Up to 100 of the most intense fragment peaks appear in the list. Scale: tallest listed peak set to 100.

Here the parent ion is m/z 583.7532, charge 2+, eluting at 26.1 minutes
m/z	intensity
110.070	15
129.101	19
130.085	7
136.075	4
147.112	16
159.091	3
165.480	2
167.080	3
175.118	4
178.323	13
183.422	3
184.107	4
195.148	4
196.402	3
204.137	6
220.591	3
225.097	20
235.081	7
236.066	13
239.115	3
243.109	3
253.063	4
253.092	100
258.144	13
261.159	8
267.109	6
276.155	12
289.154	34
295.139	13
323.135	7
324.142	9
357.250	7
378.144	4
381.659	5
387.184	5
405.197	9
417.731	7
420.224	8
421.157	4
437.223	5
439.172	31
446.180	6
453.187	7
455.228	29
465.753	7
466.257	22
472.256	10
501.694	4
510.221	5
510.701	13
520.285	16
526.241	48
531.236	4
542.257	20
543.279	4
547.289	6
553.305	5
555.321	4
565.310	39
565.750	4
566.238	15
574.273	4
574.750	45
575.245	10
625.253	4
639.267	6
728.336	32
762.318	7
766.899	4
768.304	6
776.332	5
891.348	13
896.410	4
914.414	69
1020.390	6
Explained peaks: y1 at 147.112, y2 at 276.155, y3 at 405.197, y4 at 542.257, y5 at 728.336, y6 at 914.414, y7++ at 526.241, b2 at 253.092, b3 at 439.172, b4 at 625.253, b5 at 762.318, b5++ at 381.659, b6 at 891.348, b6++ at 446.180, b7 at 1020.390, b7++ at 510.701, y1-H2O at 129.101, y1-NH3 at 130.085, y2-H2O at 258.144, y3-H2O at 387.184, y6-H2O at 896.410, b2-H2O at 235.081, b3-H2O at 421.157, b7-H2O++ at 501.694, a2 at 225.097, p-H2O++ at 574.750, p-NH3++ at 575.245, int HE-CO at 239.115, int HE at 267.109, int WHE at 453.187, int HWW at 510.221, int WWHE at 639.267, Imm-H at 110.070, Imm-W at 159.091
Shortlist:
1. DHWWHEEK | confident
Modifications: none
Chemical formula: C54H67N15O15
Calculated monoisotopic mass: 1165.4941 Da
Error: -1.9 ppm
Explained intensity: 62%
Bond coverage: 7 of 7
Residues the ladder does not order: none

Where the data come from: Organisms in this study: Yarrowia lipolytica and Rhodotorula toruloides. Conditions of this sample: strain: IFO0880; material: cells; method: label-free data-dependent acquisition, Orbitrap Fusion Lumos. Enzymatic digestion was performed using trypsin. Fragmented using HCD.